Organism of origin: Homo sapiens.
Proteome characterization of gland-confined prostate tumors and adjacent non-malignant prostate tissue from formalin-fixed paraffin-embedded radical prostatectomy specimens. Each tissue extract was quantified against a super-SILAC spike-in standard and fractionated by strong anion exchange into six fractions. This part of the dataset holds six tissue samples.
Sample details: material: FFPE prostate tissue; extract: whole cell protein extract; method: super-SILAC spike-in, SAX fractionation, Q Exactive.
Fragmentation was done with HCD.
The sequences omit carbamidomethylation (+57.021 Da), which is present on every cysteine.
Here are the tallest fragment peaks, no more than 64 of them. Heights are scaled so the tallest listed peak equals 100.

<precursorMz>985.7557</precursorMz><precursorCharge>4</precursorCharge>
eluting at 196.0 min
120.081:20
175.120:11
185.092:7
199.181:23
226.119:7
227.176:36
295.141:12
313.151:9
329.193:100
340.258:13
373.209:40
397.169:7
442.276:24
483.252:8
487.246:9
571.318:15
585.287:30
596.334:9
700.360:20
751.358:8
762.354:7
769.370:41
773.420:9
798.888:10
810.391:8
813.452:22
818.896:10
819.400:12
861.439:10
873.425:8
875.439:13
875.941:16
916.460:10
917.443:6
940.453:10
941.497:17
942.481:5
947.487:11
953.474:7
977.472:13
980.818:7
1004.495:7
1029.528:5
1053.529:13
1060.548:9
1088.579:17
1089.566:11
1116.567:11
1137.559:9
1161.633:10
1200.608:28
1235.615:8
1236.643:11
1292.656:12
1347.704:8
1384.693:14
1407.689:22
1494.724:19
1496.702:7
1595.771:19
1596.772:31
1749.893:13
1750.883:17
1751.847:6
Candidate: ILIATGGM[+15.9949]PSTPHESQIPGASLGITSDGFFQLEELPGR (fairly confident, 90%)
Calculated mass: 3938.9724 Da; Precursor mass error: +5.4 ppm; Backbone bonds with an ion: 18 of 37; Species: Homo sapiens; Measured neutral mass: 3938.994 Da; Order taken from the database: A4-M8, P9-H13, E14-Q16, P18-G23, D27-F29, P36-G37
What each peak is: 120.081 immonium F; 175.120 y_1; 185.092 internal PS; 199.181 a_2; 226.119 internal PGA; 227.176 b_2; 313.151 internal PGAS; 329.193 y_3; 340.258 b_3; 442.276 y_4; 483.252 internal PGASLG; 571.318 y_5; 700.360 y_6; 773.420 b_8; 810.391 b_16-NH3(2+); 813.452 y_7; 818.896 b_16(2+); 819.400 b_16(2+) M+1; 875.439 b_17(2+); 875.941 b_17(2+) M+1; 941.497 y_8; 1088.579 y_9; 1116.567 b_23(2+); 1292.656 b_13; 1384.693 y_26-NH3(2+); 1407.689 y_12; 1494.724 y_13; 1595.771 y_14; 1596.772 y_14 M+1; 1749.893 b_17; 1750.883 b_17 M+1